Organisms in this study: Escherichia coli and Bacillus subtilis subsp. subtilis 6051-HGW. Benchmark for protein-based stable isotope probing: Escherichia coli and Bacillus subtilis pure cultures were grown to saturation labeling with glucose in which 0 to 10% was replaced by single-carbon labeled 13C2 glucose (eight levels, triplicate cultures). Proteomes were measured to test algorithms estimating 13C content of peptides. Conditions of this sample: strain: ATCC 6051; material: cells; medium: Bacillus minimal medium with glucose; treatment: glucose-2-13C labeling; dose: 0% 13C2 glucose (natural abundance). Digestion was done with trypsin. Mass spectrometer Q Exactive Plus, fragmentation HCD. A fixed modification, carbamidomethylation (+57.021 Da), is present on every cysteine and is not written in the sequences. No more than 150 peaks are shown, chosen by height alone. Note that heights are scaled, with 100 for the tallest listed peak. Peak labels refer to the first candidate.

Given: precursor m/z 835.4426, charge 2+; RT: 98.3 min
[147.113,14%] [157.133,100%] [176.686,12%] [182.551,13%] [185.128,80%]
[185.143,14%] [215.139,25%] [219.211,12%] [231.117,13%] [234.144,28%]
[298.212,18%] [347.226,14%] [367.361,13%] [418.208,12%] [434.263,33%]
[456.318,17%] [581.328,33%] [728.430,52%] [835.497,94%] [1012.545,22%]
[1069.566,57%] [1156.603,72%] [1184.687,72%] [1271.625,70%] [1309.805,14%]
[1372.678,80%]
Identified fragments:
mz,ion
147.113,y1
234.144,y2
347.226,y3
434.263,y4
581.328,y5
1012.545,y9
1069.566,y10
1156.603,y11
1271.625,y12
1372.678,y13
185.128,b2
298.212,b3
157.133,a2
215.139,int LT
Ranking:
1. AILTDSGGFQVFSLSK (confidence 0.99)
Elemental formula: C76H120N18O24
Theoretical neutral mass: 1668.8723 Da
Precursor error: -1.0 ppm
Cleavages seen: 11 of 15
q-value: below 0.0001
Source protein: Queuine tRNA-ribosyltransferase (tgt, O32053)
Measured neutral mass: 1668.871 Da
Order not fixed by the main ion series: A1-I2, G8-V11